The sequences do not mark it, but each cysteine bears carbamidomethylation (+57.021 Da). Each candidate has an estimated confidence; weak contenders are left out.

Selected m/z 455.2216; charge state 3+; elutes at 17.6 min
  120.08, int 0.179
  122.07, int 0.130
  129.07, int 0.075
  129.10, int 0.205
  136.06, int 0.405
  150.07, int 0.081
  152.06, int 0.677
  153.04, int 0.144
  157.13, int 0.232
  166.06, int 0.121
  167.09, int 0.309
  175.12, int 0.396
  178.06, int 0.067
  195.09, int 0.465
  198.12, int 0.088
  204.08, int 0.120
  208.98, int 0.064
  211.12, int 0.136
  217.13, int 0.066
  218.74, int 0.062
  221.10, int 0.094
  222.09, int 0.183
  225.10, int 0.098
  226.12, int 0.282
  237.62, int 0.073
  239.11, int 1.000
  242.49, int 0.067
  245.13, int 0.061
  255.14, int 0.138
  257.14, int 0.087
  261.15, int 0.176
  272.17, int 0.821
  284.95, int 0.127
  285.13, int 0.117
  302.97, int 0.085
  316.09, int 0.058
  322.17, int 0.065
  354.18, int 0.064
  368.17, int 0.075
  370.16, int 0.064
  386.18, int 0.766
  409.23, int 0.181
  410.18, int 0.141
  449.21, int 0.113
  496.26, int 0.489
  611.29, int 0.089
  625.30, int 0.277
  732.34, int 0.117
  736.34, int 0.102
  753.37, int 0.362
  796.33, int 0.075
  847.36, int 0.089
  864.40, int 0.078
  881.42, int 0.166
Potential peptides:
  THFPQQESHPR: 99%
Modified residues: none
Molecular formula: C59H86N20O18
Mass error: +0.1 ppm
Matched intensity: 59%
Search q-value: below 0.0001
Taxon: Proteus mirabilis
Matched peaks: immonium F at 120.08; y1 at 175.12; int(PQ-CO) at 198.12; a2 at 211.12; int(FP-CO) at 217.13; b2-H2O at 221.10; int(SH) at 225.10; int(PQ) at 226.12; b2 at 239.11; int(FP) at 245.13; y2-NH3 at 255.14; int(HF-CO) at 257.14; y2 at 272.17; int(HF) at 285.13; int(PQQ) at 354.18; b3-H2O at 368.17; b3 at 386.18; y3 at 409.23; p-H2O^3 at 449.21; y4 at 496.26; b5 at 611.29; y5 at 625.30; y6-NH3 at 736.34; y6 at 753.37; y7-NH3 at 864.40; y7 at 881.42

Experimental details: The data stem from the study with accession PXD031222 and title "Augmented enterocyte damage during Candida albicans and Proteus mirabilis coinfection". The study covers Candida albicans and Proteus mirabilis HI4320. Sample conditions: strain: HI4320; medium: KBM cell culture medium; treatment: none (unconditioned medium); time: 5 h. Proteolysis: trypsin. The experiment used Q Exactive HF as its mass spectrometer.